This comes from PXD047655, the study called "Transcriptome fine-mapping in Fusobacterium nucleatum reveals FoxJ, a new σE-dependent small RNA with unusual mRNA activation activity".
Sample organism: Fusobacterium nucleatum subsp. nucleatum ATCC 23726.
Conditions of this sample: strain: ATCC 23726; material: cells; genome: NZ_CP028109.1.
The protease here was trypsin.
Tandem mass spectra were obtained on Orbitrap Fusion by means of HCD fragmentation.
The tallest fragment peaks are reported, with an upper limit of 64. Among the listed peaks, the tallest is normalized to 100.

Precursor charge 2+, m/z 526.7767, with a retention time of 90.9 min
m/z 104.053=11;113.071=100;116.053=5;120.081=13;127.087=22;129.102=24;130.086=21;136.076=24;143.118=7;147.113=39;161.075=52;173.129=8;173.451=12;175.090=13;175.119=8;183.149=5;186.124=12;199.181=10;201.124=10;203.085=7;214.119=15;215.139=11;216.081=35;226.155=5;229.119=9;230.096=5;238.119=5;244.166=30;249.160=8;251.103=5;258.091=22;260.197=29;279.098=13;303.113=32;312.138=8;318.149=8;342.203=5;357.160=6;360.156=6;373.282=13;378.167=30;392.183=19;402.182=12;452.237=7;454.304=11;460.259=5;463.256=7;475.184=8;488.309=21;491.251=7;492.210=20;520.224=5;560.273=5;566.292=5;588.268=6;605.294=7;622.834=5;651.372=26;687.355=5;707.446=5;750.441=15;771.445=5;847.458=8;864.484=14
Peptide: (+57.02)-MNVYDIIK [90%]
Chemical formula: C47H77N11O14S | Theoretical neutral mass: 1051.5372 Da | Precursor error: +1.5 ppm | Bond coverage: 7 of 7 | Protein: Large ribosomal subunit protein uL23 (rplW, Q8RIF7) | Protein positions: 1-8 | Species: Fusobacterium nucleatum | Measured neutral mass: 1051.539 Da | Order not fixed by the main ion series: none
Annotation: 147.113 [y1], 260.197 [y2], 373.282 [y3], 488.309 [y4], 651.372 [y5], 750.441 [y6], 864.484 [y7], 303.113 [b2], 402.182 [b3], 129.102 [y1-H2O], 130.086 [y1-NH3], 847.458 [y7-NH3], 161.075 [a1], 342.203 [internal DII], 378.167 [internal VYD], 392.183 [internal YDI], 491.251 [internal VYDI], 492.210 [internal NVYD], 104.053 [immonium M], 136.076 [immonium Y]